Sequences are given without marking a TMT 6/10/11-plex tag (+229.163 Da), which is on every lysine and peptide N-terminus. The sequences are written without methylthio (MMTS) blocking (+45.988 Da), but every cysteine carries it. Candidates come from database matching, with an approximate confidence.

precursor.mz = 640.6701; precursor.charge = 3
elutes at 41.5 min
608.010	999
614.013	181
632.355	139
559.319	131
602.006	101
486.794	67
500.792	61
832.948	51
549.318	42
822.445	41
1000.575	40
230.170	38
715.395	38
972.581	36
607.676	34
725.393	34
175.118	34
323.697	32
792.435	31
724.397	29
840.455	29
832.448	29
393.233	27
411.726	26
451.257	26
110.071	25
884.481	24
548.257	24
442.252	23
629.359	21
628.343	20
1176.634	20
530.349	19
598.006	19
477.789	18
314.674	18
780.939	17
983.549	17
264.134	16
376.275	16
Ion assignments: 175.118 is y1 +R | 559.319 is y5 | 393.233 is b1 +Y | 323.697 is b3 2+ +PR | 451.257 is b6 2+ +PAS | 1000.575 is b7 +V | 500.792 is b7 2+ | 549.318 is b8 2+ +P | 628.343 is y6-H3PO4 | 314.674 is y6-H3PO4 2+ | 725.393 is y7-H3PO4 | 822.445 is y8-H3PO4 | 411.726 is y8-H3PO4 2+ | 1176.634 is y12-H3PO4 | 715.395 is y14-H3PO4 2+ | 629.359 is b3-NH3 | 884.481 is b6-NH3 | 442.252 is b6-H2O 2+ | 983.549 is b7-NH3 | 632.355 is b10-H3PO4 2+ | 724.397 is b12-H3PO4 2+ | 780.939 is b13-H3PO4 2+ | 972.581 is a7 | 608.010 is p-H3PO4 3+ | 230.170 is cleaved tag
Shortlist:
* YPRPASVPPS(+79.97)PSLSR: 0.99
Modifications: phosphorylation on S10
Theoretical neutral mass: 1918.9869 Da
Error: +0.8 ppm
Share of listed intensity explained: 75%
Backbone bonds with an ion: 7 of 14
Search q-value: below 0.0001
From protein: Glycogen [starch] synthase, muscle (Gys1, Q9Z1E4)
Taxon: Mus musculus
Precursor neutral mass: 1918.988 Da
Residues the ladder does not order: P2-R3, P4-S6, P9-S10, P11-S14

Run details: Material from Mus musculus was analysed. The study asks how the natural compound Corylin delays aging in mice, using proteome, phosphoproteome and lysine acetylome profiling of quadriceps, kidney and liver from male and female mice. Young, aged, and aged Corylin-treated mice are compared, with samples multiplexed by TMT 10-plex labeling alongside a pooled reference channel. These runs are the phosphoproteome part. The sample: strain: C57BL/6J; material: quadriceps muscle; extract: TiO2 phosphopeptide enrichment (acetyl-lysine flow-through); sex: female; mixed groups: young, aged, aged + Corylin, pooled reference. Cleaved with trypsin. Instrument of acquisition: Orbitrap Fusion Lumos.